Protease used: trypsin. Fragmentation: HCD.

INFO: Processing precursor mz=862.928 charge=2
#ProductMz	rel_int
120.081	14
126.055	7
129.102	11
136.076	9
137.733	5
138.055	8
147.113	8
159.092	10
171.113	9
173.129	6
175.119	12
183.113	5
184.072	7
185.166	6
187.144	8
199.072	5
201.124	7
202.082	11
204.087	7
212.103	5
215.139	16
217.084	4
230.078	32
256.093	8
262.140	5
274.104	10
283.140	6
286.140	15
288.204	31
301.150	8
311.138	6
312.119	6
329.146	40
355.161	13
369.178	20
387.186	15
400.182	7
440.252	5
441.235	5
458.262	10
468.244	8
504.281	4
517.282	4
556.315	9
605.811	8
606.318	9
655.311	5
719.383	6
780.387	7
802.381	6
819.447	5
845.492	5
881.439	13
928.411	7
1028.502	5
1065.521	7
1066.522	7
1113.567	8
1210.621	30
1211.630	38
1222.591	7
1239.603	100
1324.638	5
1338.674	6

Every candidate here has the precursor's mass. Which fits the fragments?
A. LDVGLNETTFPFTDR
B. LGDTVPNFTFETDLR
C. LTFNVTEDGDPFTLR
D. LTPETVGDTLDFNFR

Option B: LGDTVPNFTFETDLR.

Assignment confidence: high, 99%
Identified fragments:
1239.603: y10
288.204: y2
369.178: b4-18
387.186: b4
286.140: b3
120.081: imm. F
881.439: y7
175.119: y1
274.104: internal GDT
171.113: b2
256.093: internal GDT-18
468.244: b5-18
780.387: y6
1338.674: y11
1028.502: y8
504.281: y4